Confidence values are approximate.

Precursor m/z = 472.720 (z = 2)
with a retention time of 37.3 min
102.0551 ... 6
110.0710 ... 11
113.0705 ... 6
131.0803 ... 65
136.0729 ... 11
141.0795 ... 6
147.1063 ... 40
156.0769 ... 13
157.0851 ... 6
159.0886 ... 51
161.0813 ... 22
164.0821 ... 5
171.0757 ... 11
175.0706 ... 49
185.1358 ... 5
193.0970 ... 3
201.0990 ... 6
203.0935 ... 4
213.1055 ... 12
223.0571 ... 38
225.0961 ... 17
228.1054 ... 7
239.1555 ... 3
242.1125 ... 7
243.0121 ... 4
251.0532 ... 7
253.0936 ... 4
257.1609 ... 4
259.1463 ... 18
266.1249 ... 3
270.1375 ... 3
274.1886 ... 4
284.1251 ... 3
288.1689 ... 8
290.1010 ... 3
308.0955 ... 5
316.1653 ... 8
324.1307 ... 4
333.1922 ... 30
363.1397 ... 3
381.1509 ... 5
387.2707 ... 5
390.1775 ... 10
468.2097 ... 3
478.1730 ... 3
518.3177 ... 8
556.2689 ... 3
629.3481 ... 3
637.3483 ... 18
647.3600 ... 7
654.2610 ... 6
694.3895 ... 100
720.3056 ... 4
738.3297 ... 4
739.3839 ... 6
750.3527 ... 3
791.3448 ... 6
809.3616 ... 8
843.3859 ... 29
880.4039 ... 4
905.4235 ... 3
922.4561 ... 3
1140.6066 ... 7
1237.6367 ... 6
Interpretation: TC(mmts)GYSLVR (confidence 80%)
Labelled peaks:
ion	m/z
Imm-Y	136.07
a2	223.06
b2	251.05
y2-NH3	257.16
y2	274.19
y3	387.27
y6	694.39
y7	843.39

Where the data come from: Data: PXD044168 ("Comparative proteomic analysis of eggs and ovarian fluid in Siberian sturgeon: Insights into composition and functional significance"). Species of origin: Acipenser baerii. Digestion was done with trypsin. Note that the instrument was Orbitrap Exploris 480.